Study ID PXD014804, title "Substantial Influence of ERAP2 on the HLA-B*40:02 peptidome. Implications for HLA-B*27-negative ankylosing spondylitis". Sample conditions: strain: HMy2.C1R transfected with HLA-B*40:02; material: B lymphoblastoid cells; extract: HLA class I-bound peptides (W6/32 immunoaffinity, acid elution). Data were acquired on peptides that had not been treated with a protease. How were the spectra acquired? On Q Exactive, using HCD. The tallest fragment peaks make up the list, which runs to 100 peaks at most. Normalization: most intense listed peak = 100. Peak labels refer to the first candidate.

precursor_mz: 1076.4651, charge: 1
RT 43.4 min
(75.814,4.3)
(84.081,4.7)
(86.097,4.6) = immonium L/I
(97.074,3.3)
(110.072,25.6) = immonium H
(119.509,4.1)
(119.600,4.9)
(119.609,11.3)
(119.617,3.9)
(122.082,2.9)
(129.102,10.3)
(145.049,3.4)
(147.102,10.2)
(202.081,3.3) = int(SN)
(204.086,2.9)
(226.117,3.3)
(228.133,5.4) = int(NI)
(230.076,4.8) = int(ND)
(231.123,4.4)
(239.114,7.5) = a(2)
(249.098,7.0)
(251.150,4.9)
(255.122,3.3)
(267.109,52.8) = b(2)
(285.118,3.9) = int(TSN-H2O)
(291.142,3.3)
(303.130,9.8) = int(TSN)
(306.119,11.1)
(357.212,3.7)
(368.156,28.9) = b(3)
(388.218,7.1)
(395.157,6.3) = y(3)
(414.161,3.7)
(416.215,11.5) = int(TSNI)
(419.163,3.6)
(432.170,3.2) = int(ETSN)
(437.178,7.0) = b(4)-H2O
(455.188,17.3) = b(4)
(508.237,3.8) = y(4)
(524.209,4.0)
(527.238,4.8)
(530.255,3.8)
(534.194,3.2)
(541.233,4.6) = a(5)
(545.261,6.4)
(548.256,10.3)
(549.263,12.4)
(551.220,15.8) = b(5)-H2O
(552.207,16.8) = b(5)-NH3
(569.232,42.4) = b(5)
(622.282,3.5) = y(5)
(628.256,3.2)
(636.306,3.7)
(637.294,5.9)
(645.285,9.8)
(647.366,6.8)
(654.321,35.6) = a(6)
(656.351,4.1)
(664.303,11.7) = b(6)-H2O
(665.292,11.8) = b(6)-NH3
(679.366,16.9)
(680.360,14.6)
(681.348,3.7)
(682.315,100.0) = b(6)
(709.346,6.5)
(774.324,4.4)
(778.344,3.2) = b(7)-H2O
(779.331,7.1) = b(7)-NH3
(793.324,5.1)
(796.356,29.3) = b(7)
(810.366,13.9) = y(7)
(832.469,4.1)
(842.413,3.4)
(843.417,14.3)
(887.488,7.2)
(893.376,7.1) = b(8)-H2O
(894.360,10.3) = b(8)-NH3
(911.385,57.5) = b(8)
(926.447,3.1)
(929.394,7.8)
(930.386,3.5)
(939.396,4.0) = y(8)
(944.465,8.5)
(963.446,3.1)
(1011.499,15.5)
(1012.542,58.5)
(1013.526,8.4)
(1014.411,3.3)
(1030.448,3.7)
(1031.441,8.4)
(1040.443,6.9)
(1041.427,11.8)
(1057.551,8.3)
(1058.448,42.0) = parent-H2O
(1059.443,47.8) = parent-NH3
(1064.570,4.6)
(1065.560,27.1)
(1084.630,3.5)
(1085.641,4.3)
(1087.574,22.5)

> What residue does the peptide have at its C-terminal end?
Phenylalanine, F.

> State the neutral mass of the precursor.
Result 1075.458 Da; calc: (m/z − 1.00728) × 1.

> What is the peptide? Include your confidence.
{"HETSNINDF": "99%"}

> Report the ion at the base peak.
The ion b(6) gives the peak at m/z 682.315; it corresponds to the first 6 residues (HETSNI), charge 1+.

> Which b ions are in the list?
b2, b3, b4, b5, b6, b7 and b8.